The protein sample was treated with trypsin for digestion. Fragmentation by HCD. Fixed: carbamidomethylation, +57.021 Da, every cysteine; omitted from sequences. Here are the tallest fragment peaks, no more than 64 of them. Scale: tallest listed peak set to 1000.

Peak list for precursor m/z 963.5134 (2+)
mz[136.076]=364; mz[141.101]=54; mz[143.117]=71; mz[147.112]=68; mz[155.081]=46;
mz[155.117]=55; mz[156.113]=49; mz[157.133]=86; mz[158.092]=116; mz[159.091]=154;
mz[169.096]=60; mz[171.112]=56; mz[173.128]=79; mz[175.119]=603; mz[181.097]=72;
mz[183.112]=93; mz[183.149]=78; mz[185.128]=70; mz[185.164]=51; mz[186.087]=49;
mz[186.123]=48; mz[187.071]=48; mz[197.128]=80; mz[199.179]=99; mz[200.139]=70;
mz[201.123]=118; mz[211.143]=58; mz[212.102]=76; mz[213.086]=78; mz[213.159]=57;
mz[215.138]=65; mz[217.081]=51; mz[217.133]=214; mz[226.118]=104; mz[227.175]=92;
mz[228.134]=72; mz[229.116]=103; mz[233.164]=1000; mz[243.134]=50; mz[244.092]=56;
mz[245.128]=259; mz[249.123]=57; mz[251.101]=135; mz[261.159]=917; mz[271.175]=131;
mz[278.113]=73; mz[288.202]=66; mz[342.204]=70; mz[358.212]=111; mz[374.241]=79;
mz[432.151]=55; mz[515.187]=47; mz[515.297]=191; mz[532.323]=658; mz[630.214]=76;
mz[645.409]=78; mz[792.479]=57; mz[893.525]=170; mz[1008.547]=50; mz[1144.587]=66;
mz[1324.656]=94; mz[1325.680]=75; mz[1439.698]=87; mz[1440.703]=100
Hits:
  LFILDYH[Oxidation]DTFIPFLR - 0.75
  another sequence or form - 0.25
Marked peaks:
136.076: Y immonium
158.092: y1-NH3
175.119: y1
183.149: int. IP-CO
199.179: int. IL-CO
201.123: int. LD-CO
211.143: int. IP
217.081: int. DT
217.133: int. PF-CO
227.175: int. IL
229.116: int. LD
233.164: a2
245.128: int. PF
249.123: int. TF
261.159: b2
271.175: y2-NH3
288.202: y2
342.204: int. ILD
358.212: int. FIP
374.241: b3
432.151: int. DYH[Oxidation]
515.297: y4-NH3
532.323: y4
645.409: y5
792.479: y6
893.525: y7
1008.547: y8
1144.587: y9-NH3
1324.656: y10
1439.698: y11
1440.703: y11 isotope